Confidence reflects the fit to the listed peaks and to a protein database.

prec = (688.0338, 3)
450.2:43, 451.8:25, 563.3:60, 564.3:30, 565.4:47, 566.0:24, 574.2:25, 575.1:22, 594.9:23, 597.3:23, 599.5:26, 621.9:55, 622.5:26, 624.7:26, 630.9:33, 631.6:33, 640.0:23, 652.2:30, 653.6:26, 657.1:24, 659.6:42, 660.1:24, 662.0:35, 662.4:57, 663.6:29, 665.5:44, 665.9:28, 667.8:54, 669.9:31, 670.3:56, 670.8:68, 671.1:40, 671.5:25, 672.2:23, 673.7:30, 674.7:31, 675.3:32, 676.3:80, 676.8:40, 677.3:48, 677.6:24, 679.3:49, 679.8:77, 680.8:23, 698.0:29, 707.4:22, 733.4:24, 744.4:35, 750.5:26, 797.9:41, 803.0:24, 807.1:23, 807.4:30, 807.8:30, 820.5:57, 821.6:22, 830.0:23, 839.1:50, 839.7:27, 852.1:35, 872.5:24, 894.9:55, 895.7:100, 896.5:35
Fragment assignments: [(450.2, "y4+"), (563.3, "y5+"), (662.4, "y6+"), (733.4, "y7+"), (820.5, "y8+"), (894.9, "y16++"), (451.8, "b7++"), (565.4, "b9++"), (621.9, "b10++"), (665.5, "b11++"), (750.5, "b13++"), (807.1, "b14++"), (872.5, "b15++"), (564.3, "y5+ iso1"), (663.6, "y6+ iso1"), (821.6, "y8+ iso1")]
Best candidate: LC[Carbamidomethyl]LETERLNLSAVIMGSR [confident]
PTMs: carbamidomethylation on C2 | Elemental formula: C86H152N26O28S2 | Calculated mass: 2061.0711 Da | Bond coverage: 9 of 17 | Order not fixed by the main ion series: L1-C2, L3-R7, L8-N9, G16-R18

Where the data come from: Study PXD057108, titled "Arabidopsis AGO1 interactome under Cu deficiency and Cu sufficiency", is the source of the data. Source organism: Arabidopsis thaliana. Seedlings grown 12 days on Cu-sufficient or Cu-deficient plates; TST-AGO1 complexes purified on Strep-Tactin XT; short SDS-PAGE, in-gel trypsin digestion, C18 desalting; nanoLC C18 60 min gradient, Orbitrap Fusion positive DDA Top50 with CID ion-trap MS/MS. Recorded for this sample: strain: Col-0; material: seedlings; time: 12 days growth; extract: Strep-Tactin affinity purification of TST-AGO1 complexes. Digestion of the proteins employed trypsin. Setup: Orbitrap Fusion, CID. Fragments were measured at unit resolution, so match them within 0.5 m/z.